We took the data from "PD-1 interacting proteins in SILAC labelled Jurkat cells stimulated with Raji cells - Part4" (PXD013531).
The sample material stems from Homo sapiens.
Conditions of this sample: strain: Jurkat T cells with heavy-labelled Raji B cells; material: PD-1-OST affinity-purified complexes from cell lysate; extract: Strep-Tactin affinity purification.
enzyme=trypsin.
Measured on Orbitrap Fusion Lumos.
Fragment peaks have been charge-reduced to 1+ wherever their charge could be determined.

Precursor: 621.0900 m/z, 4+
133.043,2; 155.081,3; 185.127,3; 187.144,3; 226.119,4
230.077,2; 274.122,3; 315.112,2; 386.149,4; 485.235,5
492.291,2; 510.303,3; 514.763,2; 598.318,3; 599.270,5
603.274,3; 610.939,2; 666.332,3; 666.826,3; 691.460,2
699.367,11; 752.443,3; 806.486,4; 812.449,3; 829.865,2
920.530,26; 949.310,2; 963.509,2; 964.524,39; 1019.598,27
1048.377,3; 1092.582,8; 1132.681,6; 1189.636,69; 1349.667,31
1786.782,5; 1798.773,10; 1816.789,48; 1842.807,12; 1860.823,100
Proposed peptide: K[Label:13C(6)15N(2)]GTVLLADNVIC[Carbamidomethyl]PGAPDFLAHVR[Label:13C(6)15N(4)]
Chance of being right: 0.99
Other candidates: none
Modifications: a heavy SILAC label on K1, carbamidomethylation on C12 and a heavy SILAC label on R23; Theoretical neutral mass: 2480.3329 Da; Mass error: -0.8 ppm; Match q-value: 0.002; Protein: Catechol O-methyltransferase (COMT, P21964); Species: Homo sapiens; Measured neutral mass: 2480.331 Da
Fragment assignments:
133.043,2 = immonium C(cam); 155.081,3 = int PG; 185.127,3 = y(1); 187.144,3 = ?; 226.119,4 = int PGA
230.077,2 = int DN; 274.122,3 = int IC[Carbamidomethyl]; 315.112,2 = int C[Carbamidomethyl]PG; 386.149,4 = int C[Carbamidomethyl]PGA; 485.235,5 = ?
492.291,2 = y(4); 510.303,3 = b(10) 2+; 514.763,2 = ?; 598.318,3 = ?; 599.270,5 = ?
603.274,3 = ?; 610.939,2 = ?; 666.332,3 = y(12)-H2O 2+; 666.826,3 = y(12)-NH3 2+; 691.460,2 = b(7)
699.367,11 = ?; 752.443,3 = y(6); 806.486,4 = b(8); 812.449,3 = ?; 829.865,2 = ?
920.530,26 = b(9); 949.310,2 = ?; 963.509,2 = ?; 964.524,39 = y(8); 1019.598,27 = b(10)
1048.377,3 = ?; 1092.582,8 = y(10); 1132.681,6 = b(11); 1189.636,69 = y(11); 1349.667,31 = y(12)
1786.782,5 = ?; 1798.773,10 = ?; 1816.789,48 = ?; 1842.807,12 = ?; 1860.823,100 = ?